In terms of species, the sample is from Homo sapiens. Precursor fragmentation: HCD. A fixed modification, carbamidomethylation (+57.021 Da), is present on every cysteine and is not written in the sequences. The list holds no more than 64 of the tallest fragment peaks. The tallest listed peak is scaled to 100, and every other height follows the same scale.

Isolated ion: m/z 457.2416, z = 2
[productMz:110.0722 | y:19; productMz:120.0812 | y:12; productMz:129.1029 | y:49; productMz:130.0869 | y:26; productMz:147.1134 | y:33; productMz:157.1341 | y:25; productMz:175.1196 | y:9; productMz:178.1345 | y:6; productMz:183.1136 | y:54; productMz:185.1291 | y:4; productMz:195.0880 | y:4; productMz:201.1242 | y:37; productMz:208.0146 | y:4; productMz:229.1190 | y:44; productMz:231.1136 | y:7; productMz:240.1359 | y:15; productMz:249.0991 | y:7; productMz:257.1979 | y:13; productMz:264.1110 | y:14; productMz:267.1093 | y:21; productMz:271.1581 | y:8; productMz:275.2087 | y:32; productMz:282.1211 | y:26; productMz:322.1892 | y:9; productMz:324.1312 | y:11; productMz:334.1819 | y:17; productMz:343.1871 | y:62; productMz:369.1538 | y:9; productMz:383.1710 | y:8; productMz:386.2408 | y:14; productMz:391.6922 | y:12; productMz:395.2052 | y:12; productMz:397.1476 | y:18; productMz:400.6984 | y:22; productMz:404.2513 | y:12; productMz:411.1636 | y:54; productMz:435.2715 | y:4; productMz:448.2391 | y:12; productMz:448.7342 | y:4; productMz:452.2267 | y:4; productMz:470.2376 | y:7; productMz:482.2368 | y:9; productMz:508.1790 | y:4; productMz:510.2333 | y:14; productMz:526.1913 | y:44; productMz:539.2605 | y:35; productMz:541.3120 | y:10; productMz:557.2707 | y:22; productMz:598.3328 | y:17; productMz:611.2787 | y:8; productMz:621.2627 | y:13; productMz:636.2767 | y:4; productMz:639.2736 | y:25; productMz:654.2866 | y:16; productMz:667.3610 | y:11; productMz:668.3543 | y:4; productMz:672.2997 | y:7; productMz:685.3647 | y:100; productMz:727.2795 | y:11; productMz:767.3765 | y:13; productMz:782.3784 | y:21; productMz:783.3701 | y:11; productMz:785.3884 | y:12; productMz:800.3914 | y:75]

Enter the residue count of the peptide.
The peptide is 8 residues long.

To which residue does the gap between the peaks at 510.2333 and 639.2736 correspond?
Taking the difference yields 129.0403, in agreement with glutamate (E), residue mass 129.0426.

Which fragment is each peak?
685.3647 y6
800.3914 y7
343.1871 y6²⁺
411.1636 internal SGHE
129.1029 y1-H2O
229.1190 b2
201.1242 a2
147.1134 y1
275.2087 y2
130.0869 y1-NH3
282.1211 internal SGH
639.2736 b6
400.6984 y7²⁺
267.1093 internal HE
782.3784 y7-H2O
110.0722 Imm-H
397.1476 internal DSGH
334.1819 y6-H2O²⁺
598.3328 y5
264.1110 internal SGH-H2O
386.2408 y3-H2O
510.2333 b5
767.3765 b7
621.2627 b6-H2O
257.1979 y2-H2O
404.2513 y3
395.2052 internal HEK
391.6922 y7-H2O²⁺
448.2391 p-H2O²⁺
667.3610 y6-H2O
324.1312 internal GHE
783.3701 y7-NH3
541.3120 y4
482.2368 a5
271.1581 y4²⁺
611.2787 a6
249.0991 internal HE-H2O
195.0880 internal GH
452.2267 internal GHEK

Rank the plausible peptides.
LDSGHEKK - confident

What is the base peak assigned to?
The ion y6 gives the peak at m/z 685.3647; it corresponds to the last 6 residues (SGHEKK), charge 1+.

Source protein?
High affinity immunoglobulin gamma Fc receptor I (FCGR1A, P12314), residues 329 to 336 (shared; other genes: 1).

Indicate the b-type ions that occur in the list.
b2, b5, b6 and b7.